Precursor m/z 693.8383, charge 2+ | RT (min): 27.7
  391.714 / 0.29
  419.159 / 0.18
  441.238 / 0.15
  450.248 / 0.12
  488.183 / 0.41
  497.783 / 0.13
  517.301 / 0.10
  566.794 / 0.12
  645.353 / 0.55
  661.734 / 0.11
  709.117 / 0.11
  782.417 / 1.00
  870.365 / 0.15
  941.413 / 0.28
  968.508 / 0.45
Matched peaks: 391.714 = y8++, 419.159 = b4, 441.238 = y9++, 488.183 = b5-H2O, 517.301 = y5, 645.353 = y7, 782.417 = y8, 870.365 = b9, 941.413 = b10, 968.508 = y10
Peptide matches:
1. AN(-17.03)SYSVHGAALGEK, very weak
Measured neutral mass: 1385.662 Da

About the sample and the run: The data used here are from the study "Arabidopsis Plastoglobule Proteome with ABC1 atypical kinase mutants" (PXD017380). Taxon: Arabidopsis thaliana. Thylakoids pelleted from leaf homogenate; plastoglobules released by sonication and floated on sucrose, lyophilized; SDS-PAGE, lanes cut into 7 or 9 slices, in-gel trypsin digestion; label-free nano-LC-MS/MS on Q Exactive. The sample: strain: Col-0; time: 2.5 weeks growth; medium: soil, 16 hour photoperiod. Proteolytic enzyme: trypsin. Instrument | Q Exactive.